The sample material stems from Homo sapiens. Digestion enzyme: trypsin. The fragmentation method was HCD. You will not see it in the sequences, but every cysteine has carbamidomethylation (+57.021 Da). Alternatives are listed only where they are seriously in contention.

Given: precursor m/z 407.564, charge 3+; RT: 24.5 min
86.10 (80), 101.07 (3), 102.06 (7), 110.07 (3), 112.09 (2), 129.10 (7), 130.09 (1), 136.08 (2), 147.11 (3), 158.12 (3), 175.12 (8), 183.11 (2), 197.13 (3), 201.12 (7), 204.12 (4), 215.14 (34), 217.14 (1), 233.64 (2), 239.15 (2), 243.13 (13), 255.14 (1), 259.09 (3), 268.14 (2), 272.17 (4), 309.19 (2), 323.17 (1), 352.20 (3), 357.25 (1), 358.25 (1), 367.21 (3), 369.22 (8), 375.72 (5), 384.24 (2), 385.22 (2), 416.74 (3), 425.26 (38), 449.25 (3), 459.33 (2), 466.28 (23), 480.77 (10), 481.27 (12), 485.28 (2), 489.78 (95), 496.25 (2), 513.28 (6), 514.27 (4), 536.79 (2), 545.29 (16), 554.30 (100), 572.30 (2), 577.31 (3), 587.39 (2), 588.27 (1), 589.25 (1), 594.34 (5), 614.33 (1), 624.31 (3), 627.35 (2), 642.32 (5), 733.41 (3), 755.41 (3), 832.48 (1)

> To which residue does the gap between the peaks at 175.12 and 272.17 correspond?
The difference is 97.05, which corresponds to proline (P), residue mass 97.05.

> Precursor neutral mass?
Mass (neutral) 1219.670 Da, computed as (m/z − 1.00728) × 3.

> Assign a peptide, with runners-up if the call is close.
LEEVRQPPPR
Estimated confidence: 0.99
Other contenders: none close

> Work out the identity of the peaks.
175.12 y(1)+ | 272.17 y(2)+ | 369.22 y(3)+ | 466.28 y(4)+ | 233.64 y(4)++ | 594.34 y(5)+ | 375.72 y(6)++ | 425.26 y(7)++ | 489.78 y(8)++ | 554.30 y(9)++ | 243.13 b(2)+ | 627.35 b(5)+ | 755.41 b(6)+ | 255.14 y(2)-NH3+ | 352.20 y(3)-NH3+ | 449.25 y(4)-NH3+ | 577.31 y(5)-NH3+ | 733.41 y(6)-NH3+ | 367.21 y(6)-NH3++ | 832.48 y(7)-NH3+ | 416.74 y(7)-NH3++ | 480.77 y(8)-H2O++ | 481.27 y(8)-NH3++ | 545.29 y(9)-H2O++ | 215.14 a(2)+ | 259.09 EE internal | 323.17 QPP internal | 384.24 VRQ internal | 385.22 EVR internal | 513.28 EVRQ internal | 514.27 EEVR internal | 86.10 imm(L/I) | 101.07 imm(Q) | 102.06 imm(E) | 112.09 imm(R-NH3)

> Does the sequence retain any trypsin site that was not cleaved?
Missed after R5; count 1.

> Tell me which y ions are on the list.
y1, y2, y3, y4, y5, y6, y7, y8 and y9.

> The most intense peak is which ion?
That's y(9)++ at m/z 554.30, in other words the last 9 residues (EEVRQPPPR), charge 2+.